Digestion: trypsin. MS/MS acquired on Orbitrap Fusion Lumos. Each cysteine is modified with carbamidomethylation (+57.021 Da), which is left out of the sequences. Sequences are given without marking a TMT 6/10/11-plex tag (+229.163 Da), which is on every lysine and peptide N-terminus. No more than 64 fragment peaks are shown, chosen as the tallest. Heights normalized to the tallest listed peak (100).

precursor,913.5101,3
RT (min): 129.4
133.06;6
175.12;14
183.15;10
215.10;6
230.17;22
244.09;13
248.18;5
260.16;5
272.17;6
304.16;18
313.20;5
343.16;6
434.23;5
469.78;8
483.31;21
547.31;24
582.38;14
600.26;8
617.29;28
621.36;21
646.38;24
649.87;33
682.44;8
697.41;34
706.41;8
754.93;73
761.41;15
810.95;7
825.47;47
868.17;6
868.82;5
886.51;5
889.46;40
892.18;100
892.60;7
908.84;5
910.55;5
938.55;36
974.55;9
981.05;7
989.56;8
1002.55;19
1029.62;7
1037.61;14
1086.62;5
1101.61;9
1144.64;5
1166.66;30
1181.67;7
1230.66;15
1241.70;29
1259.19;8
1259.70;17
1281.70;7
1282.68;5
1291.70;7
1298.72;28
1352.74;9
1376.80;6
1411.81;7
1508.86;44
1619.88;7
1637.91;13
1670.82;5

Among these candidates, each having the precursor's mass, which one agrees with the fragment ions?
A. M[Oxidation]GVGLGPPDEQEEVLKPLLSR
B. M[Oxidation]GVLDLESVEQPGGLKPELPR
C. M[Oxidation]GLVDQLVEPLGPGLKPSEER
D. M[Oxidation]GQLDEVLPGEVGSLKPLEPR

The answer is C.

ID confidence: 99%
Assignments: y1+ at 175.12; y2+ at 304.16; y5+ at 617.29; y6+ at 974.55; y9+ at 1241.70; y9++ at 621.36; y10+ at 1298.72; y10++ at 649.87; y11+ at 1411.81; y11++ at 706.41; y12+ at 1508.86; y12++ at 754.93; y13+ at 1637.91; y16++ at 989.56; y20++ at 1181.67; b2+ at 434.23; b3+ at 547.31; b4+ at 646.38; b5+ at 761.41; b6+ at 889.46; b7+ at 1002.55; b8+ at 1101.61; b9+ at 1230.66; y5-NH3+ at 600.26; y10-NH3+ at 1281.70; y11-H2O++ at 697.41; y13-H2O+ at 1619.88; y13-NH3++ at 810.95; y16-NH3++ at 981.05; b3-CH4SO+ at 483.31; b4-CH4SO+ at 582.38; b6-CH4SO+ at 825.47; b7-CH4SO+ at 938.55; b8-CH4SO+ at 1037.61; b9-CH4SO+ at 1166.66; b11-CH4SO+ at 1376.80; p-CH4SO+++ at 892.18; int. VD at 215.10; int. DQ at 244.09; int. VDQ at 343.16; intact tag at 230.17